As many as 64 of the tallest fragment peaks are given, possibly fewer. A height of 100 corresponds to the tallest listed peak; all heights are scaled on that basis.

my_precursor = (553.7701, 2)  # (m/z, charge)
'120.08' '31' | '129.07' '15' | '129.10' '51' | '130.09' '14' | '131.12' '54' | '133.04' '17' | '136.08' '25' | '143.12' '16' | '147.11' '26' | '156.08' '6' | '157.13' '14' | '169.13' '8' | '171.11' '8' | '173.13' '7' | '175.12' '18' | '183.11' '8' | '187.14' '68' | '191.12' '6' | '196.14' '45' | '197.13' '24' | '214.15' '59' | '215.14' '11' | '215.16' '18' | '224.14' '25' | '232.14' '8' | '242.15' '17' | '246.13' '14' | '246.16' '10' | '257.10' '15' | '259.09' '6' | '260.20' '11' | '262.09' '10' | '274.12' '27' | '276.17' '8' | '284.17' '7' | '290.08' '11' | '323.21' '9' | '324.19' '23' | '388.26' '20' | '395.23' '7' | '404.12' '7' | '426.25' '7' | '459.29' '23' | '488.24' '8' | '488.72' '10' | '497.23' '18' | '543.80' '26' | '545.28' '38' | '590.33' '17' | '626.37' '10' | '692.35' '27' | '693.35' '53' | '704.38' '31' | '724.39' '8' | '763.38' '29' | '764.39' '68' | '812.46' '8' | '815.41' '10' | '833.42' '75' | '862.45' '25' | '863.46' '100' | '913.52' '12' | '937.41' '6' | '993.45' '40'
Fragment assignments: 833.42 [y8] | 129.10 [y1-18] | 993.45 [y9] | 704.38 [y7] | 274.12 [b2] | 147.11 [y1] | 459.29 [y5] | 388.26 [y4] | 497.23 [y9^2] | 590.33 [y6] | 133.04 [immonium C(cam)] | 130.09 [y1-17] | 246.13 [a2] | 260.20 [y2] | 488.72 [y9-17^2] | 815.41 [y8-18] | 404.12 [internal C(+57.02)EN]
Best match: LC(+57.02)ENMAGALK
Reliability: very strong
Mass error: -0.3 ppm | Residues the ladder does not order: G7-A8
Probable co-eluting peptide: QIVAFGQQGR, charge 2, m/z 552.30; its peaks: 175.12 [y1] | 232.14 [y2] | 242.15 [b2] | 545.28 [y5] | 692.35 [y6] | 763.38 [y7] | 862.45 [y8]

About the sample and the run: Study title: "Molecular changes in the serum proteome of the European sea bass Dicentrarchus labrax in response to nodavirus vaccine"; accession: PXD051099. The sample was sourced from Dicentrarchus labrax. Recorded for this sample: material: blood serum. The peptides come from proteins digested with trypsin. Mass spectrometer used: Orbitrap Exploris 480.